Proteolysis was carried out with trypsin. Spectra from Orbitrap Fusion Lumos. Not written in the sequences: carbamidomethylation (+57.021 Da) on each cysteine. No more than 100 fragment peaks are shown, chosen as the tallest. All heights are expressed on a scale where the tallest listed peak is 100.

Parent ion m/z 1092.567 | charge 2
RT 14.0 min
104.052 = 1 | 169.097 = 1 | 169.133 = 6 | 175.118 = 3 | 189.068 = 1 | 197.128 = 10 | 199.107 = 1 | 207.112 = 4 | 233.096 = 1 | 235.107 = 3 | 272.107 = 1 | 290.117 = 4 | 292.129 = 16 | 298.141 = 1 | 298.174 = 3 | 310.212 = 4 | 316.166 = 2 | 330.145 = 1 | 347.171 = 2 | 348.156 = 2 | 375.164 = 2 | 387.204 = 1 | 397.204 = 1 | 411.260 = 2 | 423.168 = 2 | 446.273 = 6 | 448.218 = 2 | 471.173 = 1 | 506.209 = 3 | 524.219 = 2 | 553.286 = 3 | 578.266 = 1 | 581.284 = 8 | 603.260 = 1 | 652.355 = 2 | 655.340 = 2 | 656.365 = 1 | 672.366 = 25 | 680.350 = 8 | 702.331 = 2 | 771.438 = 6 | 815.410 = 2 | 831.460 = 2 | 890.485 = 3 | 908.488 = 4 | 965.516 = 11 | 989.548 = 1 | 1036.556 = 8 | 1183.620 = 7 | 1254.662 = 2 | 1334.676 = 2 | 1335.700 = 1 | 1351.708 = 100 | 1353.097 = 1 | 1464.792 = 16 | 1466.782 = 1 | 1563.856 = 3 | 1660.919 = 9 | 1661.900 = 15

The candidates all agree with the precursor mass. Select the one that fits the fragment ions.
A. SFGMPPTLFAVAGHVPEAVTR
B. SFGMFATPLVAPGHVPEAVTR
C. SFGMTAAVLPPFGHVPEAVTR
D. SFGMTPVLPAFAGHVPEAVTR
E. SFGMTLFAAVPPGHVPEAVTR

D
A count of matched b and y ions gives 11 for A, 9 for B, 11 for C, 17 for D and 11 for E.

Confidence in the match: very high
Assigned peaks: 175.12: y1, 446.27: y4, 672.37: y6, 771.44: y7, 908.49: y8, 965.52: y9, 1036.56: y10, 1183.62: y11, 1254.66: y12, 1351.71: y13, 1464.79: y14, 1563.86: y15, 1660.92: y16, 235.11: b2, 292.13: b3, 423.17: b4, 524.22: b5, 655.34: y6-17, 890.49: y8-18, 1334.68: y13-17, 506.21: b5-18, 603.26: b6-18, 702.33: b7-18, 815.41: b8-18, 207.11: a2, 169.10: int. PA, 169.13: int. PV-28, 189.07: int. GM, 197.13: int. PV, 199.11: int. TP, 233.10: int. MT, 272.11: int. GMT-18, 290.12: int. GMT, 298.14: int. PEA, 298.17: int. TPV, 310.21: int. PVL, 316.17: int. PAF, 347.17: int. AFAG, 387.20: int. PAFA, 411.26: int. TPVL, 581.28: int. PAFAGH, 104.05: imm. M